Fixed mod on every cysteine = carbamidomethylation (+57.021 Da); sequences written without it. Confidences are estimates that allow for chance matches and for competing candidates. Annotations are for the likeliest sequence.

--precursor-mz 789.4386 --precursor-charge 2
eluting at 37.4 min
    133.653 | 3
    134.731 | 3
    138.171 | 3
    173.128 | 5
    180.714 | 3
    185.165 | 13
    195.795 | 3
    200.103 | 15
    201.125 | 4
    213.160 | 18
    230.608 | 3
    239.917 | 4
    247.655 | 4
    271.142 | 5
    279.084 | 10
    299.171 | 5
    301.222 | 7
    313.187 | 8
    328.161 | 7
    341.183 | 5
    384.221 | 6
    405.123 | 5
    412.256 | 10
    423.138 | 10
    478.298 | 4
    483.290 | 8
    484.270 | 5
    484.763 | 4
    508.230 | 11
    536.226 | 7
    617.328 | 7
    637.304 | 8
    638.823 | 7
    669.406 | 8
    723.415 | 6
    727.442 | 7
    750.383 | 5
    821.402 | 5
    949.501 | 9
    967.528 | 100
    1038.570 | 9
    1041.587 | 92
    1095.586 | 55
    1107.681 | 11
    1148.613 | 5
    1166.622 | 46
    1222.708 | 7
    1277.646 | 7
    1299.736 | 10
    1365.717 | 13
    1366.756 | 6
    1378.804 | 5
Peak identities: 478.298 y4; 723.415 y7 +TSG; 967.528 y9 +PF; 484.270 y9 2+; 1038.570 y10 +A; 1095.586 y11 +G; 1166.622 y12 +A; 1365.717 y14 +AQ; 213.160 b2 +VL; 412.256 b4 +AQ; 483.290 b5 +A; 201.125 y2-NH3; 949.501 y9-H2O; 1148.613 y12-H2O; 1277.646 y13-NH3; 185.165 a2; 200.103 internal AQ; 271.142 internal AQA; 313.187 internal LAQ; 328.161 internal AQAG; 637.304 internal PFTSGF
Potential peptides:
- VLAQAGAPFTSGFIAK	90%
PTMs: none
Bonds covered: 7 of 15
Protein: NADH-quinone oxidoreductase subunit N (nuoN, A0A0D8FXH9)
Residues: 398-413
Taxon: Ferrimicrobium acidiphilum
Specificity: one end was not made by the enzyme
Stretches of unproven order: V1-L2, A3-Q4, P8-F9, T10-G12, F13-K16

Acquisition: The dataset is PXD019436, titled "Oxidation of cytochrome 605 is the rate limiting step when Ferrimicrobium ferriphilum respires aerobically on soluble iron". Source species: Ferrimicrobium acidiphilum DSM 19497. Sample conditions: strain: DSM 19497; material: cells. Enzyme used for proteolysis: trypsin. Setup: Orbitrap Fusion, HCD.